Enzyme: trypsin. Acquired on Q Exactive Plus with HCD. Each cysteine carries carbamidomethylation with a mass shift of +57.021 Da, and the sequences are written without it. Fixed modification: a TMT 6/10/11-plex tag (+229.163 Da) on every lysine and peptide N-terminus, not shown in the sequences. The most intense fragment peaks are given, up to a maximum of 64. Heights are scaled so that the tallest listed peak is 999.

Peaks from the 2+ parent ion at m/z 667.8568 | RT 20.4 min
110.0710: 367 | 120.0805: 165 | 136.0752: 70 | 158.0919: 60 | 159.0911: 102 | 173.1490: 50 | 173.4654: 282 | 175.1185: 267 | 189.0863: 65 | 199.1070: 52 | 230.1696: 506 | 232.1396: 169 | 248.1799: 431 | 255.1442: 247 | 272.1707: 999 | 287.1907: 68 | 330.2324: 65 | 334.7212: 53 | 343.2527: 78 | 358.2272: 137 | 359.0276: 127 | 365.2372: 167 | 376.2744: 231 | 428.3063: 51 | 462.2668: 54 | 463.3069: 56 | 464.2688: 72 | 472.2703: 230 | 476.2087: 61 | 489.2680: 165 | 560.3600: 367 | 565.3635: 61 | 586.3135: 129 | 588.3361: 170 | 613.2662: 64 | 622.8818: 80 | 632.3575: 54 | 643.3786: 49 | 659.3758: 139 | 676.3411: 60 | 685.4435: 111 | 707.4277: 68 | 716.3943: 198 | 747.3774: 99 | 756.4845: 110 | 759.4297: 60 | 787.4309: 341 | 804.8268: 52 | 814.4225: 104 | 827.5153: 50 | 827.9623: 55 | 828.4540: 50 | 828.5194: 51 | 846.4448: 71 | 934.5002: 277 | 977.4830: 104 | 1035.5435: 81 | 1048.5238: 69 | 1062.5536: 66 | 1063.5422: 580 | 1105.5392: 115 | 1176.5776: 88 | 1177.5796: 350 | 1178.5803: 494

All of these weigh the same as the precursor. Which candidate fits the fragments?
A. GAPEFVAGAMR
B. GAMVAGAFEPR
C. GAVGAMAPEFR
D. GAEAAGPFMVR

Best fit: B
Matched b and y fragment ions: 5 for A, 16 for B, 7 for C and 5 for D.

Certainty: 99%
Fragment ions:
immonium F: 120.08
y1-NH3: 158.09
y1: 175.12
tag ion: 230.17
y2-NH3: 255.14
y2: 272.17
b1: 287.19
a2: 330.23
b2: 358.23
b3: 489.27
b4: 588.34
b5: 659.38
y6: 676.34
b6: 716.39
y7: 747.38
b7: 787.43
y8: 846.44
b8: 934.50
y9: 977.48
a9: 1035.54
y10: 1048.52
b9: 1063.54